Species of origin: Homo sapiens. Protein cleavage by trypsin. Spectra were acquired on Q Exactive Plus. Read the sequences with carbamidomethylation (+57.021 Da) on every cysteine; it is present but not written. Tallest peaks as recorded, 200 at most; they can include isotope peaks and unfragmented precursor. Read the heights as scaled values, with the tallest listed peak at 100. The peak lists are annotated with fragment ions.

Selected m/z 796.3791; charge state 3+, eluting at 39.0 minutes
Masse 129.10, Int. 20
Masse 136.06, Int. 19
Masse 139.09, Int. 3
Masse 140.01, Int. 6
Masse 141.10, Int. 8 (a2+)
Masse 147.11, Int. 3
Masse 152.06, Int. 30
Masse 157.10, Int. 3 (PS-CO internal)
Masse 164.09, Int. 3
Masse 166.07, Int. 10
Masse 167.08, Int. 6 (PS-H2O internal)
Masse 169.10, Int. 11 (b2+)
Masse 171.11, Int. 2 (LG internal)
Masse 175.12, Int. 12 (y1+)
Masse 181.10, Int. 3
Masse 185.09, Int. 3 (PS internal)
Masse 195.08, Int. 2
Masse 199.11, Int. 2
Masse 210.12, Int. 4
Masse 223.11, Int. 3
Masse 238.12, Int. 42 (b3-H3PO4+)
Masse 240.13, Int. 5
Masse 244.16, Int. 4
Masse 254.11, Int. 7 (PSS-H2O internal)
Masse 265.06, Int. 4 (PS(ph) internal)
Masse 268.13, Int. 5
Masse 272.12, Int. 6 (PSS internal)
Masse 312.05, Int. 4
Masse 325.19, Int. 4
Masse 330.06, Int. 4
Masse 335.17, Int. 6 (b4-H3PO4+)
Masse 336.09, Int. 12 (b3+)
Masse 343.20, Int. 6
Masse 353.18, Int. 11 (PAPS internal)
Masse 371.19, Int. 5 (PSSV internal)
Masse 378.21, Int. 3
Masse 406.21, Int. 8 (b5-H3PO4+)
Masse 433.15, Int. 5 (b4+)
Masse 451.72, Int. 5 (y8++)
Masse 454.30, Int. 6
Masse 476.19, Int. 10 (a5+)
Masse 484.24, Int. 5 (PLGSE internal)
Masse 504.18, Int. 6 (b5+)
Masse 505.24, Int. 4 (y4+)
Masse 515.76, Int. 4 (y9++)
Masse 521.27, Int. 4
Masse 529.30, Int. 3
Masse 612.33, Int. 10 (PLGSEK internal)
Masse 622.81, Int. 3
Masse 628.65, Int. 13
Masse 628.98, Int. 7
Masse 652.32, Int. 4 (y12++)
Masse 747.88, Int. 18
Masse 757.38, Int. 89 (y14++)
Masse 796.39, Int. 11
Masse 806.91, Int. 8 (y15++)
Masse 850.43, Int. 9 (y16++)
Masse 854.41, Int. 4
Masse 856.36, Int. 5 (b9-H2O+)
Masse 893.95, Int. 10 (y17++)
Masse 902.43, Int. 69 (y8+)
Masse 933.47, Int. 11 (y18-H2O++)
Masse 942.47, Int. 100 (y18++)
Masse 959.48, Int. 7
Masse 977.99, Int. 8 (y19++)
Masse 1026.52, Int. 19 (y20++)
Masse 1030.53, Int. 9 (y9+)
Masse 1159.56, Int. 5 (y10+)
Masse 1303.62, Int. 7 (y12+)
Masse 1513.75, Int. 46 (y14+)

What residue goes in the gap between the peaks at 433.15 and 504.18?
It works out to 71.03, which fits alanine (A) (residue mass 71.04).

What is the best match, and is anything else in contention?
1. APS(ph)PAPSSVPLGSEKPSNVSQDR (prob. 99%)